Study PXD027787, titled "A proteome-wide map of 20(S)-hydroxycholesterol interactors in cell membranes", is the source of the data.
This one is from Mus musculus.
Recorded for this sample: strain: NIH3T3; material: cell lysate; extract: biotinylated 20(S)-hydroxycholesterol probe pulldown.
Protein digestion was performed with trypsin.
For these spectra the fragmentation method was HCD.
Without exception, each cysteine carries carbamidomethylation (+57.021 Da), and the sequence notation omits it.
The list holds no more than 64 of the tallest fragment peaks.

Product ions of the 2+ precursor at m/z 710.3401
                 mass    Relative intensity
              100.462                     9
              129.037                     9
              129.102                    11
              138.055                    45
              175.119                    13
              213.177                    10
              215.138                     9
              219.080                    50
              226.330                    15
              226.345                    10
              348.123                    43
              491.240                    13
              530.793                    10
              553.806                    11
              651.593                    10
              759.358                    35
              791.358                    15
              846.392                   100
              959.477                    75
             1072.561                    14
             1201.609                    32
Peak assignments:
y1	175.119
b2	219.080
b3	348.123
y7	759.358
y8	846.392
y9	959.477
y10	1072.561
y11	1201.609
First choice: AM(ox)ELLSACQGPAR
Assignment confidence: 99%
PTMs: oxidation on M2
Molecular formula: C57H98N18O20S2
Bonds covered: 6 of 12
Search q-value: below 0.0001
Observed mass: 1418.666 Da